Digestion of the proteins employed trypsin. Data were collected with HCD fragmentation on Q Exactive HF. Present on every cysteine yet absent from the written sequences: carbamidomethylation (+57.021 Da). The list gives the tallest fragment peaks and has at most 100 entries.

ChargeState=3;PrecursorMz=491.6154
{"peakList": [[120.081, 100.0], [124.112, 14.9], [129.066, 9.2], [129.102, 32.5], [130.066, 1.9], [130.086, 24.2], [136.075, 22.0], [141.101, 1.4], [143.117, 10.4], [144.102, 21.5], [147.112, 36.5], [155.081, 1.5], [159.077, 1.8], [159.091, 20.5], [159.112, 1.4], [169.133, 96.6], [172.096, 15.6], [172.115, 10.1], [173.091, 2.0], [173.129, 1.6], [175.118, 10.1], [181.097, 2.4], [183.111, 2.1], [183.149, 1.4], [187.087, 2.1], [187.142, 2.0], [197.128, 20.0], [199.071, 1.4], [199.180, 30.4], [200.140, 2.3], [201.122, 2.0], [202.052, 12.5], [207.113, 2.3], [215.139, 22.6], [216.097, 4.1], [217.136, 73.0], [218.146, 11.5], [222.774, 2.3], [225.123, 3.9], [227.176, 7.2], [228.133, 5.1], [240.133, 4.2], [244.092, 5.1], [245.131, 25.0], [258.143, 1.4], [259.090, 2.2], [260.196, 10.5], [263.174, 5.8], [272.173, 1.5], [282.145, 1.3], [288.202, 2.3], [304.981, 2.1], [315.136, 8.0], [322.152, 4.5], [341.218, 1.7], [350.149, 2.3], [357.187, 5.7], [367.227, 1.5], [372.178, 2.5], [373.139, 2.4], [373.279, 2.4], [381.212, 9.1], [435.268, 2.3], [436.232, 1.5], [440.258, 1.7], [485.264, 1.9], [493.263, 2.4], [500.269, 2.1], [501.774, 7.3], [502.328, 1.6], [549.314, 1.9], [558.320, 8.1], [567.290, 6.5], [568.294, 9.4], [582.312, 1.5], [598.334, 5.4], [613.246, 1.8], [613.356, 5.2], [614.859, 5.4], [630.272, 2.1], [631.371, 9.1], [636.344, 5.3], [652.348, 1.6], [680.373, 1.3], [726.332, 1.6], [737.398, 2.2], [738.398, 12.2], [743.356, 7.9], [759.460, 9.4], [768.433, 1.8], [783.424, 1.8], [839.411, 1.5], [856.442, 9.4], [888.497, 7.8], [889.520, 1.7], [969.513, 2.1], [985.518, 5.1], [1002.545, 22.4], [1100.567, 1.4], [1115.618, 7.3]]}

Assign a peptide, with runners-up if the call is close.
LMLINEKEELLK (confident, 99%)

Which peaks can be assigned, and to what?
a2 (217.136) | y1 (147.112) | y1-H2O (129.102) | b2 (245.131) | y1-NH3 (130.086) | y8 (1002.545) | y2 (260.196) | y6 (759.460) | y5 (631.371) | y9^2 (558.320) | y7 (888.497) | y8^2 (501.774) | y9 (1115.618) | b10-H2O^2 (598.334) | y10^2 (614.859) | y5-H2O (613.356) | y8-NH3 (985.518) | internal EEL (372.178) | y8-NH3^2 (493.263) | y3 (373.279) | internal KEEL (500.269) | y3^2 (187.142) | y9-H2O^2 (549.314) | internal LIN (341.218) | y4 (502.328) | b9 (1100.567) | y11^2 (680.373)

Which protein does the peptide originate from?
Protein WWC2 (Wwc2, Q6NXJ0), residues 345 to 356.

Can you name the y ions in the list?
y1, y2, y3, y4, y5, y6, y7, y8, y9, y10 and y11.